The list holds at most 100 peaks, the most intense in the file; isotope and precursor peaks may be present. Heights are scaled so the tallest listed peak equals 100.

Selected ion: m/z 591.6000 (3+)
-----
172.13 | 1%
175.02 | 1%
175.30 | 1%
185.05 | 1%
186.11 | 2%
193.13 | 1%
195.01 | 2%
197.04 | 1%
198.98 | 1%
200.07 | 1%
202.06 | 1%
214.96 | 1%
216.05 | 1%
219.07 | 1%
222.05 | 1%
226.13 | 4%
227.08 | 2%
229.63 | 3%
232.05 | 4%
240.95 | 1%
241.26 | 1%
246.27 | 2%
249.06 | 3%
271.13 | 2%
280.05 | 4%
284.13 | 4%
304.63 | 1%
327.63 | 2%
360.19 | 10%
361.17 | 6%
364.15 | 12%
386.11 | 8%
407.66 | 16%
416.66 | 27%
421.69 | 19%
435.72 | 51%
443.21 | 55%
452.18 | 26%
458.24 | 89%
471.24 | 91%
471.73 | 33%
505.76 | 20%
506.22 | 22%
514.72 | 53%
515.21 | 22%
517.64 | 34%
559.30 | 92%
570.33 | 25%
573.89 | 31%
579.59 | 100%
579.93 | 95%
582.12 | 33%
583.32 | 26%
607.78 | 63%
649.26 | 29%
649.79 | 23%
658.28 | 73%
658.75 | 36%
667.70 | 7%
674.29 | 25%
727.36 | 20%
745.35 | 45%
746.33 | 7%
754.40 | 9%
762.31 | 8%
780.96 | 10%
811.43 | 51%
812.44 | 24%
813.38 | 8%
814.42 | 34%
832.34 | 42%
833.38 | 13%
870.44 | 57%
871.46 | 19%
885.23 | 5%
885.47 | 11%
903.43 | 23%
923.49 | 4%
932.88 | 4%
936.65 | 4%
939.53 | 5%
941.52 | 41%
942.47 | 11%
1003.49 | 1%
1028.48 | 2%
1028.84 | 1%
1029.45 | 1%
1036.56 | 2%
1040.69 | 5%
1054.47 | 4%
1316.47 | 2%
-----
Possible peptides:
1. GHSYNDPVASN[+0.9840]ATPEGR	confident
PTMs: deamidation on N11
Theoretical neutral mass: 1771.7762 Da
Precursor error: +1.1 ppm
Intensity explained: 55%
Bonds covered: 8 of 16
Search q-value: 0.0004
Measured neutral mass: 1771.778 Da
Order taken from the database: G1-D6, N11-A12, P14-E15, G16-R17
Annotated peaks: y4²⁺ (229.63) | y2 (232.05) | b7²⁺ (386.11) | y8-H2O²⁺ (407.66) | y8²⁺ (416.66) | b8²⁺ (435.72) | y9²⁺ (452.18) | y4 (458.24) | b9²⁺ (471.24) | b10-H2O²⁺ (505.76) | b10²⁺ (514.72) | y5 (559.30) | y12²⁺ or b12²⁺ (607.78) | b13-H2O²⁺ (649.26) | b13²⁺ (658.28) | b6 (674.29) | y7-H2O (727.36) | y7 (745.35) | b15-H2O²⁺ (762.31) | y15-H2O²⁺ (780.96) | y8 (832.34) | y8 isotope (833.38) | b8 (870.44) | b8 isotope (871.46) | y9 (903.43) | b9-H2O (923.49) | b9 (941.52) | b9 isotope (942.47) | b10 (1028.48)

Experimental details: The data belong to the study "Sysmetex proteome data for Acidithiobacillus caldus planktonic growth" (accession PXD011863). Sampled organism(s): Acidithiobacillus caldus. The sample: material: planktonic cells. Enzymatic digestion was performed using trypsin. Instrument = LTQ Orbitrap Elite. The fragment scans are low resolution (about ±0.5 m/z).